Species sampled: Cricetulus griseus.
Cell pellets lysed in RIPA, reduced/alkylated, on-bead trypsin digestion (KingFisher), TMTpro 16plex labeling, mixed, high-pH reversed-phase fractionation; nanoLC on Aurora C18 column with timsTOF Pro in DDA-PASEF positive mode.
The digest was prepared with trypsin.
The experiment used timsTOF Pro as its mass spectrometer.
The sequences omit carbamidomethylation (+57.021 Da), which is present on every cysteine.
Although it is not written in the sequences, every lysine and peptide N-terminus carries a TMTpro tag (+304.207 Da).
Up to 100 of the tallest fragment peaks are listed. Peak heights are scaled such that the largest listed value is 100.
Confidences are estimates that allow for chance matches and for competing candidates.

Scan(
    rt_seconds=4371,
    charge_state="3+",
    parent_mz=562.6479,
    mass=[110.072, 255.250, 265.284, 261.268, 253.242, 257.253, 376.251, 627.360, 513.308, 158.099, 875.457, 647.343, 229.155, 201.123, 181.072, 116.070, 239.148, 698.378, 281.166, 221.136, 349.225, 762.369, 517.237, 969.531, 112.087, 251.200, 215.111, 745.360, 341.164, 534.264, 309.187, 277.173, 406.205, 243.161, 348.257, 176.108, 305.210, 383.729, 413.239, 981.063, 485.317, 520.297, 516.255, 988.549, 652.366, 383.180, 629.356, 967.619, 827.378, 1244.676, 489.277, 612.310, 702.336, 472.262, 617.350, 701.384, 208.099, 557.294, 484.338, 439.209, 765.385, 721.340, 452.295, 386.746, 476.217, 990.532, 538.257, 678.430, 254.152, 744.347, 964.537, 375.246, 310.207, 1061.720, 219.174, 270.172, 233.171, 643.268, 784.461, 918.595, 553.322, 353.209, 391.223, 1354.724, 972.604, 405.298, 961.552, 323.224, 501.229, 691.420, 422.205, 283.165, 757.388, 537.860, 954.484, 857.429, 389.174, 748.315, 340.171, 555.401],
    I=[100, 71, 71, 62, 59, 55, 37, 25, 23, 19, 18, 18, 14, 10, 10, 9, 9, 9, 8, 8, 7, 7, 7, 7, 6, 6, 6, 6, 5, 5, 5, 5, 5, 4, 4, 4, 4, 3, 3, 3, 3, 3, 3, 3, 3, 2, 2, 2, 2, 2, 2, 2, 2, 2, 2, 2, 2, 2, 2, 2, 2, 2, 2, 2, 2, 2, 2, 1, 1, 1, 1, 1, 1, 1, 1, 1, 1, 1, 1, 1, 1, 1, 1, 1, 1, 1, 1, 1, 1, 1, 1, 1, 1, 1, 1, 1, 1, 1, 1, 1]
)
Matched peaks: 406.205 y4, 534.264 y5, 647.343 y6, 762.369 y7, 875.457 y8, 988.549 y9, 376.251 b1, 513.308 b2, 627.360 b3, 698.378 b4, 520.297 b7++, 215.111 y2-NH3, 389.174 y4-NH3, 516.255 y5-H2O, 517.237 y5-NH3, 745.360 y7-NH3, 348.257 a1, 485.317 a2, 413.239 int ALLD, 110.072 imm H, 112.087 imm R-NH3
Interpretation: AHNALLDIQSSGR
Probability correct: 99%
Lower-ranked matches: -
Modifications: only the fixed ones
Molecular formula: C65[13C]7H121N21[15N]2O23
Calculated mass: 1684.9181 Da
Share of listed intensity explained: 35%
Cleavages seen: 9 of 12
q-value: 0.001
Termini: one end was not made by the enzyme
Residues the ladder does not order: S10-R13